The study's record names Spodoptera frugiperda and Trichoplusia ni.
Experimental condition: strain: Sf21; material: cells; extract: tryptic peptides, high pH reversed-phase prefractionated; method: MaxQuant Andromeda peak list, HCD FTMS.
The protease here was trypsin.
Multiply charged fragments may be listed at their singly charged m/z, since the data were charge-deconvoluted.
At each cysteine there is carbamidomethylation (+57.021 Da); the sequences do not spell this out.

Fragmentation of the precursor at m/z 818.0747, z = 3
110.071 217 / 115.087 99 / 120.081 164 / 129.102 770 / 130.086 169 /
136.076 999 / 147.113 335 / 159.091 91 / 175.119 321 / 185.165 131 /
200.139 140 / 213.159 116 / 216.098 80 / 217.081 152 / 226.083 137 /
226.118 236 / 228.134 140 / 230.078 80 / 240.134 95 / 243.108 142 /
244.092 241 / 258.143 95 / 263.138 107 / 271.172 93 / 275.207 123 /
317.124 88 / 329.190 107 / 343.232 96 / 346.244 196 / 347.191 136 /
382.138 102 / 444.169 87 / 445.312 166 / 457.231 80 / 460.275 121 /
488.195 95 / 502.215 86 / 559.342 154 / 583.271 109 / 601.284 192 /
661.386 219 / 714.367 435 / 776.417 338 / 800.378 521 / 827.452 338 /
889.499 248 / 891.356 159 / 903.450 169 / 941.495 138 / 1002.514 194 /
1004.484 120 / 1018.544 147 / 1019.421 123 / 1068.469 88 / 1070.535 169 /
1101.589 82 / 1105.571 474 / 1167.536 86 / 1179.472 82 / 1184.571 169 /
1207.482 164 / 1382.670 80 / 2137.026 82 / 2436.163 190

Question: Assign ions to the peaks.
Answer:
mz,ion
147.113,y1 +K
275.207,y2 +K
346.244,y3 +A
445.312,y4 +V
661.386,y6 +TD
776.417,y7 +D
889.499,y8 +I
1018.544,y9 +E
1105.571,y10 +S
1382.670,y12 +NY
258.143,b2 +KE
488.195,b4 +DD
601.284,b5 +L
714.367,b6 +L
827.452,b7 +L
941.495,b8 +N
1070.535,b9 +E
1184.571,b10 +N
129.102,y1-H2O
130.086,y1-NH3
240.134,b2-H2O
583.271,b5-H2O
1167.536,b10-NH3
200.139,int AK
216.098,int NE-CO
217.081,int SE
226.083,int NE-H2O
228.134,int LN
244.092,int NE
457.231,int DDLL
136.076,Imm-Y

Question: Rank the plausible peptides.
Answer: KEDDLLLNENYSEIDTDVAKK
Confidence: firm, 99%
Other candidates: -

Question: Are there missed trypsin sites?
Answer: Missed sites: 2, after K1 and K20.

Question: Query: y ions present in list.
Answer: y1, y2, y3, y4, y6, y7, y8, y9, y10 and y12.

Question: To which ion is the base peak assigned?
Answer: The ion Imm-Y gives the peak at m/z 136.076; it corresponds to the immonium ion of tyrosine.